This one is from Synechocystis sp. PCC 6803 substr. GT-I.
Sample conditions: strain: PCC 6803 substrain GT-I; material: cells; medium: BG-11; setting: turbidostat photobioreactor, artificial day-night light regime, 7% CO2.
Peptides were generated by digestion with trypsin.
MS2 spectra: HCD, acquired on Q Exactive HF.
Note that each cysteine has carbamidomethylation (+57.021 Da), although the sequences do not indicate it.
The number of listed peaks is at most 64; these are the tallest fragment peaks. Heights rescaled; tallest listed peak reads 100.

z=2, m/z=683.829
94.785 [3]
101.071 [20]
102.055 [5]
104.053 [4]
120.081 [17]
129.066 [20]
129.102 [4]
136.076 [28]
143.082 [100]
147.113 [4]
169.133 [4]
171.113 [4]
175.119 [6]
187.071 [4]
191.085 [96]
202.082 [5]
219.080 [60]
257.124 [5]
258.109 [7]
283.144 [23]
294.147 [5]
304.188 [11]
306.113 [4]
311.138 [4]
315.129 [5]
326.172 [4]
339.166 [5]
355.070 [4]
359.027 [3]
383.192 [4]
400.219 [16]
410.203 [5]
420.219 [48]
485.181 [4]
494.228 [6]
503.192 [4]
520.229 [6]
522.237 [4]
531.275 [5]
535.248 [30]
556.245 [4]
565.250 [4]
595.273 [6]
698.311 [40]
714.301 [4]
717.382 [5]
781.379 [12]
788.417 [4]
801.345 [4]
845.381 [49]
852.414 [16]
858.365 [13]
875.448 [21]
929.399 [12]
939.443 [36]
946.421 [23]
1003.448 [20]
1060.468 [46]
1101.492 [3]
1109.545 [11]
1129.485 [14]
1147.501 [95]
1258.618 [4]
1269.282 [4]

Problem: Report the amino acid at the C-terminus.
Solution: Lysine, K.

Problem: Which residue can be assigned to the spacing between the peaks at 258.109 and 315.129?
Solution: Gap: 57.020 | Match: glycine (G) | Residue mass: 57.021

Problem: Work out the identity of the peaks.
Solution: a2+ (101.071), immonium E (102.055), immonium M (104.053), b2+ (129.066), y1-H2O+ (129.102), y1+ (147.113), b3+ (258.109), y2+ (294.147), b4+ (315.129), b5-H2O+ (410.203), y4+ (494.228), y5-CH4SO+ (531.275), y5+ (595.273), y7-CH4SO+ (717.382), y7+ (781.379), y8-CH4SO+ (788.417), y8+ (852.414), y9-CH4SO+ (875.448), y9+ (939.443), y11+ (1109.545)

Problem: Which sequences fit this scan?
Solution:
- GAEGLSASVTEAM[Oxidation]K [very strong]
Probable co-eluting peptide: SMSGGTFYDSGTR (2+), giving y1+ (175.119), b2+ (219.080), b3+ (306.113), y4+ (420.219), y5+ (535.248), y6+ (698.311), y7+ (845.381), y8+ (946.421), y9+ (1003.448), y10+ (1060.468), y11+ (1147.501)